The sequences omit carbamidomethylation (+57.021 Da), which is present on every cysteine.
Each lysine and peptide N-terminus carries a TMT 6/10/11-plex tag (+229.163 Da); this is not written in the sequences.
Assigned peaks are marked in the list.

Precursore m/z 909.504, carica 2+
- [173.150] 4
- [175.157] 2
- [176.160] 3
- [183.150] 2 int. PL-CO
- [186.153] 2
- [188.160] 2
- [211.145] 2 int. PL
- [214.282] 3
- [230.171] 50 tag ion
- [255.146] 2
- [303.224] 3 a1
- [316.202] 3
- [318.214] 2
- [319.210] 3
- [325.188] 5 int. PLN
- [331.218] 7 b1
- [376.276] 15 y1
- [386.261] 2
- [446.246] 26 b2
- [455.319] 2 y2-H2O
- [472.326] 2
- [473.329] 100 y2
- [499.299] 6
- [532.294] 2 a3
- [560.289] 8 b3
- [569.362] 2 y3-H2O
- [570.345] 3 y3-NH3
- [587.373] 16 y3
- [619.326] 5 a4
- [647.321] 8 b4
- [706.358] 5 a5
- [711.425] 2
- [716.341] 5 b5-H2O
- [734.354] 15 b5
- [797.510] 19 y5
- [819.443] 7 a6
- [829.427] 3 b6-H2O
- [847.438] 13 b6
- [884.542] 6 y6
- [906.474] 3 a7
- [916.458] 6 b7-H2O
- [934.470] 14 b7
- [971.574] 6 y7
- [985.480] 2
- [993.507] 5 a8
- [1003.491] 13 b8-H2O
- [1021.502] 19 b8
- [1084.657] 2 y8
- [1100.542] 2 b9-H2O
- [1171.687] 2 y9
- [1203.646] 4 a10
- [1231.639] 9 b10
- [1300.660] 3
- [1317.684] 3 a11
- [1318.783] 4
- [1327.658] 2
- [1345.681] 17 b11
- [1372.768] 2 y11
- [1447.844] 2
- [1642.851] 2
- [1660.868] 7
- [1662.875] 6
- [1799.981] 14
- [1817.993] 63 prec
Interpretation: TDNSSLSSPLNPK
Estimated confidence: almost certain
PTMs: only the fixed ones; Calculated mass: 1816.9936 Da; Measured neutral mass: 1816.993 Da

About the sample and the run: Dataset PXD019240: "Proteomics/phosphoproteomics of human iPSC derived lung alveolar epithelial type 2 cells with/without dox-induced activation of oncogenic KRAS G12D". Organism: Homo sapiens. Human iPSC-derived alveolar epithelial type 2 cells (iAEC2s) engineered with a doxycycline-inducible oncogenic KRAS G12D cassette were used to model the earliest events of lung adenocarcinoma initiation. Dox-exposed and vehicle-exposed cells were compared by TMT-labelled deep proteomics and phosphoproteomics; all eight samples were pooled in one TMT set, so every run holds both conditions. Protease for the digest: trypsin. Note that the instrument was Q Exactive HF-X. Where isotope peaks gave a fragment's charge, it was converted to its singly charged m/z.